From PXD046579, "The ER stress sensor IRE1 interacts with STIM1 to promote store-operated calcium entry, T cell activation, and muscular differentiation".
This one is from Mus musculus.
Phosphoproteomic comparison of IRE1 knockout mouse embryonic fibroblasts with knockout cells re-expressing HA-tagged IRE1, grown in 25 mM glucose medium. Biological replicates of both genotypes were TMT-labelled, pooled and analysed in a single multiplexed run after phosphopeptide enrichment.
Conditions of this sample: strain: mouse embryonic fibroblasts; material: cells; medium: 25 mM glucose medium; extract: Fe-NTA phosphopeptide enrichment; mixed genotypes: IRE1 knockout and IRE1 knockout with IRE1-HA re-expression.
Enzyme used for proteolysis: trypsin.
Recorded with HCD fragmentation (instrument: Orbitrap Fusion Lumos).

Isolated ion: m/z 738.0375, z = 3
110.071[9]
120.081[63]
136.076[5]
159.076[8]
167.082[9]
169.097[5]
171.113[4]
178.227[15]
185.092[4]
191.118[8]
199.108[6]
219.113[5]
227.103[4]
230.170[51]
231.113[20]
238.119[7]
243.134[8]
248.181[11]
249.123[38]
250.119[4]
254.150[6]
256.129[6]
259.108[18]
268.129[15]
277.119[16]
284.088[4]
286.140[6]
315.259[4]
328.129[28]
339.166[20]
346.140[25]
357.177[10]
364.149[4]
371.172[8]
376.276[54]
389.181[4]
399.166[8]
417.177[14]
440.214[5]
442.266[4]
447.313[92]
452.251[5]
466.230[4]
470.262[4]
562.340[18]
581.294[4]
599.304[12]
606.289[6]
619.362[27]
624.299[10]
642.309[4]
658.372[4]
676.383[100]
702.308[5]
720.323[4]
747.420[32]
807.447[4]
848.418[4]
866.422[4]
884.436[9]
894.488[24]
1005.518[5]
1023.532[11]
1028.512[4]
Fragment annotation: {"y1 +K(tmt)": 376.28, "y2 +A": 447.31, "y3 +D": 562.34, "y4 +G": 619.36, "y5 +G": 676.38, "y6 +A": 747.42, "y7 +F": 894.49, "y8 +E": 1023.53, "b2 +EF": 277.12, "b3 +S": 364.15, "b7": 720.32, "y5-H2O": 658.37, "y8-H2O": 1005.52, "b2-H2O": 259.11, "b3-H2O": 346.14, "b4-H2O": 417.18, "b7-H2O": 702.31, "a2": 249.12, "int SA": 159.08, "int PS-H2O": 167.08, "int AP": 169.10, "int TP-CO": 171.11, "int PS": 185.09, "int FA-CO": 191.12, "int TP": 199.11, "int FA": 219.11, "int SAP-H2O": 238.12, "int LE": 243.13, "int SAP": 256.13, "int PST-H2O": 268.13, "int PST": 286.14, "int APST": 357.18, "int PTGTL": 470.26, "int PTGTLE": 599.30, "F immonium": 120.08, "tag ion": 230.17}
Rank 1: EFSAPSTPTGTLEFAGGDAK(tmt), probability 99%
Mods: a TMT 6/10/11-plex tag on K20
Molecular formula: C95[13C]4H151N22[15N]O34
Matched intensity: 77%
Protein: AHNAK nucleoprotein (Ahnak, E9Q616)
Location: 5561-5580
Residues whose order the peaks leave open: E1-F2, A4-T7, P8-L12